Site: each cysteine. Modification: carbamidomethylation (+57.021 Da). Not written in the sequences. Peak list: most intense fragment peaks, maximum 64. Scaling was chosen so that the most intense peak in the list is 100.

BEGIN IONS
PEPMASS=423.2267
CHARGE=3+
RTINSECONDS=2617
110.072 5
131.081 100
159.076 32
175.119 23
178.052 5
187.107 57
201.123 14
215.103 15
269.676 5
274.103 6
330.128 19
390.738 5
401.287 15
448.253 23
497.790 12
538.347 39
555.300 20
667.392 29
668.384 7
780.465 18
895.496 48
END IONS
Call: SADVDLEHLLR
Reliability: 99%
Modified residues: none; Theoretical neutral mass: 1266.6568 Da; Precursor error: +1.1 ppm; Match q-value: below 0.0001; Protein's organism: Amycolatopsis mediterranei; Observed mass: 1266.658 Da; Stretches of unproven order: S1-A2
Peak assignments: a2+ = 131.081, int(DV-CO) = 187.107, y7+ = 895.496, y4+ = 538.347, b2+ = 159.076, y5+ = 667.392, y7++ = 448.253, y1+ = 175.119, y9++ = 555.300, int(DVD) = 330.128, y6+ = 780.465, int(DV) = 215.103, y3+ = 401.287, y8++ = 497.790, b3+ = 274.103, immonium H = 110.072, y4++ = 269.676, y6++ = 390.738

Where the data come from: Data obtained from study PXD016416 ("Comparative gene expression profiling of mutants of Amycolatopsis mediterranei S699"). Biological source: Amycolatopsis mediterranei S699. Experimental condition: material: cells. Cleaved with trypsin. Instrument used: Q Exactive.